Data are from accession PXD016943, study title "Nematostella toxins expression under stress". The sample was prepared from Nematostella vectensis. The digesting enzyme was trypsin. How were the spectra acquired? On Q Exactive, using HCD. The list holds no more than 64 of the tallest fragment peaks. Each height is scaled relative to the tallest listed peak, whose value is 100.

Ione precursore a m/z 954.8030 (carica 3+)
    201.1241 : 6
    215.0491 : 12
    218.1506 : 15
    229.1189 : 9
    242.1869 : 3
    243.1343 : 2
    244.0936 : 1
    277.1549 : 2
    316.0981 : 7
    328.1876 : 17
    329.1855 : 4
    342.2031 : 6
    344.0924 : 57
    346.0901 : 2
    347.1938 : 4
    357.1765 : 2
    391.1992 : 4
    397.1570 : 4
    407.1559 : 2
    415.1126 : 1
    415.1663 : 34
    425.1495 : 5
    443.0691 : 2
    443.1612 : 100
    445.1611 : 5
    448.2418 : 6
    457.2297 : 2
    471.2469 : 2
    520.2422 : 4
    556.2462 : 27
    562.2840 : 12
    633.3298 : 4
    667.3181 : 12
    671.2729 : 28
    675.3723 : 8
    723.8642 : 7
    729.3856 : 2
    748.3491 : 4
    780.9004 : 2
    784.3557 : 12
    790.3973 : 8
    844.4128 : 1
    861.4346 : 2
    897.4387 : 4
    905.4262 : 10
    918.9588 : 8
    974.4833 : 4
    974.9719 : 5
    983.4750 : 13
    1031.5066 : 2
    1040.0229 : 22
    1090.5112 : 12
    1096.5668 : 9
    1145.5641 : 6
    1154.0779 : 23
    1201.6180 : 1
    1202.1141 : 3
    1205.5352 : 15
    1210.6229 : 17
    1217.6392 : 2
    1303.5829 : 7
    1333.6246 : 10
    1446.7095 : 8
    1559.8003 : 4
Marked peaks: y2 +AK at 218.1506, y3 +E at 347.1938, y4 +T at 448.2418, y5 +N at 562.2840, y6 +I at 675.3723, y7 +D at 790.3973, y8 +D at 905.4262, y10 +GQ at 1090.5112, y11 +D at 1205.5352, y12 +K at 1333.6246, y12(2+) at 667.3181, y13 +L at 1446.7095, y13(2+) at 723.8642, y14 +L at 1559.8003, y16(2+) +NY at 918.9588, y17(2+) +E at 983.4750, y18(2+) +L at 1040.0229, y19(2+) +I at 1096.5668, y20(2+) +D at 1154.0779, y21(2+) +L at 1210.6229, b2 +C(+39.99)A at 215.0491, b3 +E at 344.0924, b4 +V at 443.1612, b5 +L at 556.2462, b6 +D at 671.2729, b7 +I at 784.3557, b8 +L at 897.4387, b11 +ENY at 1303.5829, y2-17 at 201.1241, y3-18 at 329.1855, y17-18(2+) at 974.4833, y17-17(2+) at 974.9719, y18-17(2+) at 1031.5066, y20-17(2+) at 1145.5641, y21-18(2+) at 1201.6180, y21-17(2+) at 1202.1141, b4-18 at 425.1495, a3 at 316.0981, a4 at 415.1663, int. EV at 229.1189, int. LK at 242.1869, int. LE at 243.1343, int. EN at 244.0936, int. YL at 277.1549, int. VLD at 328.1876, int. EVL at 342.2031, int. LEN at 357.1765, int. NYL at 391.1992, int. ENY at 407.1559, int. EVLD at 457.2297, int. DILE at 471.2469, int. LENY at 520.2422
Shortlist:
- C(+39.99)AEVLDILENYLLKDGQDDINTEAK - 0.75